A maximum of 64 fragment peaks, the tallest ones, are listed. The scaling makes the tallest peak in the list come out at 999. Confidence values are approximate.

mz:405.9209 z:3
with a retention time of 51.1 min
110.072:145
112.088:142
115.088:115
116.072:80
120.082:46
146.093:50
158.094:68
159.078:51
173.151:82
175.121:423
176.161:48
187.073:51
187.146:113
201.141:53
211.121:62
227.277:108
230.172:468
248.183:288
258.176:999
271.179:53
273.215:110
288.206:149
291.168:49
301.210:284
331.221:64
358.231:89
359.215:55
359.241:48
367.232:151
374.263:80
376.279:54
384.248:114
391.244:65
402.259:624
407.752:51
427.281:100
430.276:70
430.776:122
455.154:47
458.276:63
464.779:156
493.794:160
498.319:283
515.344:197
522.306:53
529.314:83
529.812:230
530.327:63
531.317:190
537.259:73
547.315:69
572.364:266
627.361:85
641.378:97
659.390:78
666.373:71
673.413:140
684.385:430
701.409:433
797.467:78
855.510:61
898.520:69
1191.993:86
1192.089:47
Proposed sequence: [+229.1629]-ATLWGGLLR
Confidence: 0.90
Close rivals: [+229.1629]-ATLGWGLLR [0.10]
The peaks leave doubt about the order of one residue pair.
Modifications: a TMT 6/10/11-plex tag on the N-terminus; Calculated mass: 1214.7338 Da; Mass error: +5.8 ppm; Explained intensity: 41%; Backbone bonds with an ion: 5 of 8; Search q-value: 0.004; Source protein: Transmembrane protein 9B (TMEM9B, Q9NQ34); Residues: 2-10
Identified fragments for the first candidate:
110.072:145 = ?
112.088:142 = imm. R-NH3
115.088:115 = ?
116.072:80 = ?
120.082:46 = ?
146.093:50 = ?
158.094:68 = y1-NH3
159.078:51 = ?
173.151:82 = ?
175.121:423 = y1
176.161:48 = ?
187.073:51 = ?
187.146:113 = ?
201.141:53 = ?
211.121:62 = ?
227.277:108 = ?
230.172:468 = whole tag
248.183:288 = ?
258.176:999 = ?
271.179:53 = y2-NH3
273.215:110 = a1
288.206:149 = y2
291.168:49 = ?
301.210:284 = b1
331.221:64 = ?
358.231:89 = ?
359.215:55 = ?
359.241:48 = ?
367.232:151 = ?
374.263:80 = a2
376.279:54 = ?
384.248:114 = b2-H2O
391.244:65 = ?
402.259:624 = b2
407.752:51 = y7^2
427.281:100 = ?
430.276:70 = ?
430.776:122 = ?
455.154:47 = ?
458.276:63 = y8^2
464.779:156 = ?
493.794:160 = ?
498.319:283 = ?
515.344:197 = b3
522.306:53 = ?
529.314:83 = ?
529.812:230 = ?
530.327:63 = ?
531.317:190 = ?
537.259:73 = ?
547.315:69 = ?
572.364:266 = ?
627.361:85 = ?
641.378:97 = ?
659.390:78 = ?
666.373:71 = ?
673.413:140 = ?
684.385:430 = y6-NH3
701.409:433 = y6
797.467:78 = y7-NH3
855.510:61 = ?
898.520:69 = y8-NH3
1191.993:86 = ?
1192.089:47 = ?

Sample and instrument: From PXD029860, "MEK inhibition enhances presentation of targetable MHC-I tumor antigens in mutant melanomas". Material from Homo sapiens was analysed. Protease for the digest: trypsin. MS2 spectra: HCD, acquired on Orbitrap Exploris 480.